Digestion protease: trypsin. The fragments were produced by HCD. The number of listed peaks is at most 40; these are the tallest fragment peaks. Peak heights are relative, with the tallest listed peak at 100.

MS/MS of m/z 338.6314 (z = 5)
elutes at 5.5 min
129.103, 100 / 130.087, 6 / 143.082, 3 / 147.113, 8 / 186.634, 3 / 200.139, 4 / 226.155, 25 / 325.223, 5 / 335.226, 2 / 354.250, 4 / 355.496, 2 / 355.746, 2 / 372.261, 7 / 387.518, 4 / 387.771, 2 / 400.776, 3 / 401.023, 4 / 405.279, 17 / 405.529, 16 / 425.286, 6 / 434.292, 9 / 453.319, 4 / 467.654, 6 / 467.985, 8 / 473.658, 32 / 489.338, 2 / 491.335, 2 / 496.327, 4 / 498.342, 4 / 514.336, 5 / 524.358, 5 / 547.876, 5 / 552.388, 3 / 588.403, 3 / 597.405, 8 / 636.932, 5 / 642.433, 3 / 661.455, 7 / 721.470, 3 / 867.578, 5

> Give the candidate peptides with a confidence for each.
AAKPKVVKPKKAAPKK
How sure: 99%
Lower-ranked matches: none in contention

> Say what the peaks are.
147.11 is y_1 +K, 372.26 is y_3 +PK, 186.63 is y_3(2+), 514.34 is y_5 +AA, 642.43 is y_6 +K, 867.58 is y_8 +PK, 434.29 is y_8(2+), 498.34 is y_9(2+) +K, 547.88 is y_10(2+) +V, 597.41 is y_11(2+) +V, 661.46 is y_12(2+) +K, 473.66 is y_13(3+) +P, 143.08 is b_2 +AA, 496.33 is b_5 +KPK, 524.36 is b_10(2+), 588.40 is b_11(2+) +K, 129.10 is y_1-H2O, 130.09 is y_1-NH3, 354.25 is y_3-H2O, 425.29 is y_4-H2O, 335.23 is prec-NH3(5+), 325.22 is PKV internal, 453.32 is KPKV internal, 552.39 is PKVVK internal

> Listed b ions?
b2, b5, b10 and b11.

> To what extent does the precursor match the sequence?
The computed m/z is 338.6311; the error is therefore +1.0 ppm.

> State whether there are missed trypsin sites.
Cleavage was missed after K5, K10, K11 and K15, for a total of 4.